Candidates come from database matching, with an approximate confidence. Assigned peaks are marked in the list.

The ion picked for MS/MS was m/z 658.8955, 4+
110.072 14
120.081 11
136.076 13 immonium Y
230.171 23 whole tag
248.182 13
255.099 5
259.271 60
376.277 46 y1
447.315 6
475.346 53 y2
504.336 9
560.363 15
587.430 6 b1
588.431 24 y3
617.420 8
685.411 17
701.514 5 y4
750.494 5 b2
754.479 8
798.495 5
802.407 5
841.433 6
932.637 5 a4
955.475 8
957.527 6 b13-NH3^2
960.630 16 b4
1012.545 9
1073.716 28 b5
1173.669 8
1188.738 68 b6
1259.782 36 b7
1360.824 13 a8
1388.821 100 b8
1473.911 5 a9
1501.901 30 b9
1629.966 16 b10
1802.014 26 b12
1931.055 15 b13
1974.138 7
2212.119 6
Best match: (tmt)-K(tmt)YPLLN(deam)AEIQGDELIVK(tmt) selected as M+1
Reliability: very likely
Chemical formula: C113[13C]12H206N23[15N]3O34; Bonds covered: 14 of 16; Order taken from the database: P3-L4, G11-D12

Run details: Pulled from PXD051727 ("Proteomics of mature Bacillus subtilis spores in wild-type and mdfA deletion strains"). The sample originates from Bacillus subtilis PY79. Sample details: strain: PY79; material: mature spores; extract: high pH reversed-phase peptide fraction; fraction: 4. Proteins were subjected to digestion with trypsin. MS instrument: Orbitrap Fusion.